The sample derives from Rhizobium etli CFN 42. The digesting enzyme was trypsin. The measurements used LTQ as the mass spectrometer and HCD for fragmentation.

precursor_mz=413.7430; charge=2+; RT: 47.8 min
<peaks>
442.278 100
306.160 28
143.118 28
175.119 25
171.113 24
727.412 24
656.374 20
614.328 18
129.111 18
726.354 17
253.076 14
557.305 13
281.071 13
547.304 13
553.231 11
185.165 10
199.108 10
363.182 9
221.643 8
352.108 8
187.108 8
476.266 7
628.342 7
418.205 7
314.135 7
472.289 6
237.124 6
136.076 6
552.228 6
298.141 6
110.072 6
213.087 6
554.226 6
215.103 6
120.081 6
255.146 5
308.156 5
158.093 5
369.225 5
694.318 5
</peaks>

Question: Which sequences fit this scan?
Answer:
- VAVDPAVR 0.99

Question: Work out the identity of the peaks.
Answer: a2 (143.118); y1-NH3 (158.093); b2 (171.113); y1 (175.119); int(VD-CO) (187.108); int(DP) (213.087); int(VD) (215.103); y4++ (221.643); y4 (442.278); y5 (557.305); y6 (656.374); y7 (727.412)

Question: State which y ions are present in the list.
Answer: y1, y4, y5, y6 and y7.

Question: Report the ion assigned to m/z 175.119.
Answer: Assignment for m/z 175.119: y1, i.e. the last residue (R), charge 1+.

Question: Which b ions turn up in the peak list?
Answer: b2.